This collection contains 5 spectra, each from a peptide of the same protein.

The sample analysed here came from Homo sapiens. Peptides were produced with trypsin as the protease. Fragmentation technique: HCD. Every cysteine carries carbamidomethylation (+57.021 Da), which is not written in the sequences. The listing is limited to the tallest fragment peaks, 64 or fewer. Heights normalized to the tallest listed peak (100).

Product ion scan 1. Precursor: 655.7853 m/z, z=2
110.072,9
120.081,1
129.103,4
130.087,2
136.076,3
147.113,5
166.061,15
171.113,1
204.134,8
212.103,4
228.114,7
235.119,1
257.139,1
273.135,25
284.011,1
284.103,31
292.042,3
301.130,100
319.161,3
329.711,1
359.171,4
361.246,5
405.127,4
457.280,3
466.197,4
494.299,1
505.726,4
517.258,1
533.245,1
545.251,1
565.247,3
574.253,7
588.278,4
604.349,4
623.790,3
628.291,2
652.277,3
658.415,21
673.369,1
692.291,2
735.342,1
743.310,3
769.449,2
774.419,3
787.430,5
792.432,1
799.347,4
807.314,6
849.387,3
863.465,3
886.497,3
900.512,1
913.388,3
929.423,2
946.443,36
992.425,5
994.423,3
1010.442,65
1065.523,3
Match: YHPNFWM[+15.9949]DGK (prob. 0.99)
Peak assignments: 147.113: y_1 +K; 204.134: y_2 +G; 319.161: y_3 +D; 466.197: y_4 +M[+15.9949]; 652.277: y_5 +W; 799.347: y_6 +F; 913.388: y_7 +N; 1010.442: y_8 +P; 505.726: y_8²⁺; 574.253: y_9²⁺ +H; 301.130: b_2 +YH; 129.103: y_1-H2O; 130.087: y_1-NH3; 588.278: y_5-CH4SO; 735.342: y_6-CH4SO; 849.387: y_7-CH4SO; 946.443: y_8-CH4SO; 565.247: y_9-H2O²⁺; 273.135: a_2; 623.790: p-CH4SO²⁺; 212.103: int PN; 235.119: int HP; 359.171: int PNF; 545.251: int PNFW; 692.291: int PNFWM[+15.9949]; 807.314: int PNFWM[+15.9949]D; 110.072: imm(H); 120.081: imm(F); 136.076: imm(Y)

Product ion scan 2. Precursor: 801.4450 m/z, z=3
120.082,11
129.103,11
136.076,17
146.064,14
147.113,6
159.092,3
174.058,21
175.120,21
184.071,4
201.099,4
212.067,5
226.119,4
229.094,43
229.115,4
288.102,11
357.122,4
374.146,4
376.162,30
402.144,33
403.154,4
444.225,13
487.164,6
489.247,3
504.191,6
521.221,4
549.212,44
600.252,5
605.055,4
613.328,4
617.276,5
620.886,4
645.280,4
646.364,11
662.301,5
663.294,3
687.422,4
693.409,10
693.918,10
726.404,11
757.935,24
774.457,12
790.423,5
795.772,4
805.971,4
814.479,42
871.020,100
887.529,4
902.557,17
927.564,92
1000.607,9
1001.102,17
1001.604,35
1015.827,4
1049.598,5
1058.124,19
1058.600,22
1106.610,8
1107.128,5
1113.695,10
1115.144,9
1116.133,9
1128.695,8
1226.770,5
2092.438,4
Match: [+42.0106]-MNNFILLEEQLIKKSQQKR (prob. 0.99)
Peak assignments: 175.120: y_1 +R; 646.364: y_5; 774.457: y_6 +K; 902.557: y_7 +K; 693.409: y_11²⁺; 757.935: y_12²⁺ +E; 814.479: y_13²⁺ +L; 871.020: y_14²⁺ +L; 927.564: y_15²⁺ +I; 1001.102: y_16²⁺ +F; 1058.124: y_17²⁺ +N; 1115.144: y_18²⁺ +N; 174.058: b_1 +[+42.0106]-M; 288.102: b_2 +N; 402.144: b_3 +N; 549.212: b_4 +F; 662.301: b_5 +I; 805.971: y_13-NH3²⁺; 1049.598: y_17-NH3²⁺; 645.280: b_5-NH3; 146.064: a_1; 374.146: a_3; 521.221: a_4; 795.772: p-NH3³⁺; 201.099: int NN-CO; 229.094: int NN; 376.162: int NNF; 489.247: int NNFI; 120.082: imm(F); 1001.604: y_16²⁺ 13C

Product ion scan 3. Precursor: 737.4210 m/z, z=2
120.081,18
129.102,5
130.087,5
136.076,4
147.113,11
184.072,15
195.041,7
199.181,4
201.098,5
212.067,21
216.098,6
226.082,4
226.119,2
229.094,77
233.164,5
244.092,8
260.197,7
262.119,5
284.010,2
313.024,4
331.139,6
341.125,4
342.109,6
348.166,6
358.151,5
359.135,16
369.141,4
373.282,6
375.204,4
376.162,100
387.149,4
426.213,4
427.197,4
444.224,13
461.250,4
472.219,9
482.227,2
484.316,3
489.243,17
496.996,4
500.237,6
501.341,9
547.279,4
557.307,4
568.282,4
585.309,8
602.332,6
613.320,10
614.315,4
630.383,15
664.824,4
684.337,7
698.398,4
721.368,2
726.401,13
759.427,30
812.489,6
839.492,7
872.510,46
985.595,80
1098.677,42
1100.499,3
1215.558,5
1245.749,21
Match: NNFILLEEQLIK (prob. 0.99)
Peak assignments: 147.113: y_1 +K; 260.197: y_2 +I; 373.282: y_3 +L; 501.341: y_4 +Q; 630.383: y_5 +E; 759.427: y_6 +E; 872.510: y_7 +L; 985.595: y_8 +L; 1098.677: y_9 +I; 1245.749: y_10 +F; 229.094: b_2 +NN; 376.162: b_3 +F; 489.243: b_4 +I; 602.332: b_5 +L; 129.102: y_1-H2O; 130.087: y_1-NH3; 484.316: y_4-NH3; 212.067: b_2-NH3; 358.151: b_3-H2O; 359.135: b_3-NH3; 472.219: b_4-NH3; 585.309: b_5-NH3; 201.098: a_2; 348.166: a_3; 461.250: a_4; 262.119: int NF; 369.141: int EEQ-H2O; 375.204: int NFI; 387.149: int EEQ; 500.237: int LEEQ; 120.081: imm(F)

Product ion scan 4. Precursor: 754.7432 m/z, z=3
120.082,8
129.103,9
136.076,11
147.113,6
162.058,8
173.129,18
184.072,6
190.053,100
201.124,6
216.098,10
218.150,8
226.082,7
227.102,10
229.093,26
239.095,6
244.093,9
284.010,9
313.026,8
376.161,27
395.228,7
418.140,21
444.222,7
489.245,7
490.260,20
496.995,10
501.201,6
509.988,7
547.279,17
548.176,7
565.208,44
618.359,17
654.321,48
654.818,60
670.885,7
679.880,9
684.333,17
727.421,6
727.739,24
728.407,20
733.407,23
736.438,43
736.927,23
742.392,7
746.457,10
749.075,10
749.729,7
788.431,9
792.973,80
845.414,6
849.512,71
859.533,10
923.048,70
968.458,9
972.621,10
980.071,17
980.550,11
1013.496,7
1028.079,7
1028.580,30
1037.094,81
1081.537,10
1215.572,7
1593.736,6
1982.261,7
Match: [+42.0106]-M[+15.9949]NNFILLEEQLIKKSQQK (prob. 0.99)
Peak assignments: 147.113: y_1 +K; 490.260: y_4 +SQQ; 618.359: y_5 +K; 746.457: y_6 +K; 859.533: y_7 +I; 972.621: y_8 +L; 792.973: y_13²⁺; 849.512: y_14²⁺ +I; 923.048: y_15²⁺ +F; 980.071: y_16²⁺ +N; 1037.094: y_17²⁺ +N; 190.053: b_1 +[+42.0106]-M[+15.9949]; 418.140: b_3 +NN; 565.208: b_4 +F; 129.103: y_1-H2O; 670.885: y_11-H2O²⁺; 727.421: y_12-H2O²⁺; 1028.079: y_17-H2O²⁺; 1028.580: y_17-NH3²⁺; 548.176: b_4-NH3; 162.058: a_1; 733.407: p-CH4SO³⁺; 749.075: p-NH3³⁺; 216.098: int SQ; 229.093: int NN; 376.161: int NNF; 489.245: int NNFI; 120.082: imm(F)

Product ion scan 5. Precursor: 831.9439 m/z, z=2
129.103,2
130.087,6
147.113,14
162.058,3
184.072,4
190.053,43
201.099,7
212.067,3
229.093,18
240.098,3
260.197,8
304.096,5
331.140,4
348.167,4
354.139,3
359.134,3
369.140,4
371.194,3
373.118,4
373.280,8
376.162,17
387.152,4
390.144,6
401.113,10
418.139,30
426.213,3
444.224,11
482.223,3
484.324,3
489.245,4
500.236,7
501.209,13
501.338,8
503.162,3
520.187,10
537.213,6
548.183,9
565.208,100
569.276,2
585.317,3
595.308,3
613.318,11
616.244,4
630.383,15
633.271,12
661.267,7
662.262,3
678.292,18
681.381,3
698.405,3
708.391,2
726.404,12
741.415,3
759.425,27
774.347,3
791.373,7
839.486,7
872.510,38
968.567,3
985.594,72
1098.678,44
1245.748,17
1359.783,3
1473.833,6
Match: [+42.0106]-M[+15.9949]NNFILLEEQLIK (prob. 0.99)
Peak assignments: 147.113: y_1 +K; 260.197: y_2 +I; 373.280: y_3 +L; 501.338: y_4 +Q; 630.383: y_5 +E; 759.425: y_6 +E; 872.510: y_7 +L; 985.594: y_8 +L; 1098.678: y_9 +I; 1245.748: y_10 +F; 1359.783: y_11 +N; 1473.833: y_12 +N; 190.053: b_1 +[+42.0106]-M[+15.9949]; 304.096: b_2 +N; 418.139: b_3 +N; 565.208: b_4 +F; 678.292: b_5 +I; 791.373: b_6 +L; 129.103: y_1-H2O; 130.087: y_1-NH3; 741.415: y_6-H2O; 968.567: y_8-NH3; 240.098: b_2-CH4SO; 354.139: b_3-CH4SO; 401.113: b_3-NH3; 501.209: b_4-CH4SO; 548.183: b_4-NH3; 661.267: b_5-NH3; 774.347: b_6-NH3; 162.058: a_1; 390.144: a_3; 537.213: a_4; 201.099: int NN-CO; 229.093: int NN; 369.140: int EEQ-H2O; 371.194: int EQL; 376.162: int NNF; 387.152: int EEQ; 489.245: int NNFI; 500.236: int LEEQ

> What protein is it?
Tyrosine-protein kinase ITK/TSK (ITK, Q08881).

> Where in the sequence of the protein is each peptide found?
MNNFILLEEQLIK (1-13), MNNFILLEEQLIKKSQQK (1-18), MNNFILLEEQLIKKSQQKR (1-19), NNFILLEEQLIK (2-13), YHPNFWMDGK (120-129).

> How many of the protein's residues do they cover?
5% (29 of 620 residues).